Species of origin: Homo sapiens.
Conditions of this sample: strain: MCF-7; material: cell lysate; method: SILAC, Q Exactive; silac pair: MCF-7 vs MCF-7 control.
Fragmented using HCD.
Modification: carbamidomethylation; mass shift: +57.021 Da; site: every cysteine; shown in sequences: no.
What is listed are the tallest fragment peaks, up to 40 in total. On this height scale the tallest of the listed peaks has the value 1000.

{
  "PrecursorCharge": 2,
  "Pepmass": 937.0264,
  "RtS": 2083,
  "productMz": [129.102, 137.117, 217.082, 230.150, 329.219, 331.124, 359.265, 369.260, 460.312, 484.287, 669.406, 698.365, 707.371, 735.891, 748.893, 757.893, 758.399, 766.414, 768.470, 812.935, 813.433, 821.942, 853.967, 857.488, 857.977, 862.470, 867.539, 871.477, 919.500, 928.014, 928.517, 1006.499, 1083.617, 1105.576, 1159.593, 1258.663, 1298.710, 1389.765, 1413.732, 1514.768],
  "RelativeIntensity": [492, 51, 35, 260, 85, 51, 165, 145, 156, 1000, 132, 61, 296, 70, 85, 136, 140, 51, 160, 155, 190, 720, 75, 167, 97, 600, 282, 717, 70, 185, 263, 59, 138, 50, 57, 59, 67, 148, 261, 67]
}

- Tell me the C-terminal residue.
  Leucine or isoleucine, i.e. L/I.

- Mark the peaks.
  359.265 = y3 +KVL, 460.312 = y4 +T, 1006.499 = y9, 1105.576 = y10 +V, 1389.765 = y13 +GKV, 369.260 = b3 +RIV, 484.287 = b4 +D, 669.406 = b6 +GK, 768.470 = b7 +V, 867.539 = b8 +V, 1083.617 = b10 +SE, 1298.710 = b12 +TN, 1413.732 = b13 +D, 707.371 = b13²⁺, 1514.768 = b14 +T, 757.893 = b14²⁺, 821.942 = b15²⁺ +K, 871.477 = b16²⁺ +V, 698.365 = b13-H2O²⁺, 748.893 = b14-H2O²⁺, 812.935 = b15-H2O²⁺, 813.433 = b15-NH3²⁺, 862.470 = b16-H2O²⁺, 928.014 = parent-H2O²⁺, 928.517 = parent-NH3²⁺, 217.082 = SE internal, 230.150 = TK internal, 329.219 = TKV internal, 331.124 = TND internal, 758.399 = b14²⁺ isotope

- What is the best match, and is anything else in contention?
  RIVDGKVVSETNDTKVL
Confidence: 99%
Close rivals: none in contention

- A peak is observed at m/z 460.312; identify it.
  The signal at m/z 460.312 corresponds to y4, namely the last 4 residues (TKVL), charge 1+.